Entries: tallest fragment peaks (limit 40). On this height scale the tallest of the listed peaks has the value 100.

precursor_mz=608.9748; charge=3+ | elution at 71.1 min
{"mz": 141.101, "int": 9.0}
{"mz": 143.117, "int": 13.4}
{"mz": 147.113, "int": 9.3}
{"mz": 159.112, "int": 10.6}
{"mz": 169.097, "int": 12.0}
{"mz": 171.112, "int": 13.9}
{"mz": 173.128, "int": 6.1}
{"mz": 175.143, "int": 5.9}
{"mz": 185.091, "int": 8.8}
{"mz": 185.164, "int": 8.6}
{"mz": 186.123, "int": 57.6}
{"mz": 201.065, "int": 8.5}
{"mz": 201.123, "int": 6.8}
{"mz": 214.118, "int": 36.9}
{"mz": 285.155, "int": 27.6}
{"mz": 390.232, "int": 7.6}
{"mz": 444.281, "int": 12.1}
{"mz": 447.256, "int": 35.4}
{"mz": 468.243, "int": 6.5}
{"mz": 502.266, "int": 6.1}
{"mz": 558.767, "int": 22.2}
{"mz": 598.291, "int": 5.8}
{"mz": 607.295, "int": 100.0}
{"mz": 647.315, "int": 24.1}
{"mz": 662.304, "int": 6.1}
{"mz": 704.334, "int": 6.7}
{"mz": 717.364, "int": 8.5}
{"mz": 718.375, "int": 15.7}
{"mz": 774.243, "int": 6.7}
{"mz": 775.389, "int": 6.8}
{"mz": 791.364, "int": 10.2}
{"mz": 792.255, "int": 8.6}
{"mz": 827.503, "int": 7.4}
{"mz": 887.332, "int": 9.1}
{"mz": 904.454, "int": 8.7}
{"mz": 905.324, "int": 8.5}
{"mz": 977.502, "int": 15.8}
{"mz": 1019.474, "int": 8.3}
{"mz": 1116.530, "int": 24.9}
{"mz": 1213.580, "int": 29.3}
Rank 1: NVAVLDPPDADHLYSAK - 0.99
Mods: none; Elemental formula: C81H125N21O27; Share of listed intensity explained: 58%; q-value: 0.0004; Neutral mass: 1823.903 Da; Order not fixed by the main ion series: N1-V2, V4-D6, A10-L13, Y14-A16
Interpreted peaks:
* 143.117 = int VA-CO
* 147.113 = y1
* 171.112 = int VA
* 186.123 = a2
* 201.123 = y2-NH3
* 214.118 = b2
* 285.155 = b3
* 468.243 = y4
* 558.767 = y10++
* 598.291 = y11-H2O++
* 607.295 = y11++
* 904.454 = y8
* 1019.474 = y9
* 1116.530 = y10
* 1213.580 = y11

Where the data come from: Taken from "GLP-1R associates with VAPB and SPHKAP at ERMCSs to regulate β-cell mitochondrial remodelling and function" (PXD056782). organism=Rattus norvegicus. Sample conditions: material: beta cell line (insulinoma cells); extract: anti-FLAG co-immunoprecipitate, on-bead tryptic digest. Digest: trypsin. Fragmentation was carried out by HCD, with Q Exactive as the instrument.